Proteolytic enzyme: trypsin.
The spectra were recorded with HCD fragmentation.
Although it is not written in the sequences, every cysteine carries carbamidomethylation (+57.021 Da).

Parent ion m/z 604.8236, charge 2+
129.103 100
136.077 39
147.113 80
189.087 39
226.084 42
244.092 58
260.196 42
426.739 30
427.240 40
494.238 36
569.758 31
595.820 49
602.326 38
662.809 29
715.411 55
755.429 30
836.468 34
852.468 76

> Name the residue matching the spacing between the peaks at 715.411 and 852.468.
The peaks are 137.057 apart, matching histidine (H) with residue mass 137.059.

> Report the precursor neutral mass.
Take the m/z, subtract 1.00728, multiply what remains by 2, and you get 1207.633 Da.

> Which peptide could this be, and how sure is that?
  ENIHINNNIK 99%

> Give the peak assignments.
y1-H2O+: 129.103
y1+: 147.113
b2-H2O+: 226.084
b2+: 244.092
y2+: 260.196
y7++: 426.739
b4+: 494.238
p-H2O++: 595.820
y5+: 602.326
y6+: 715.411
y7+: 852.468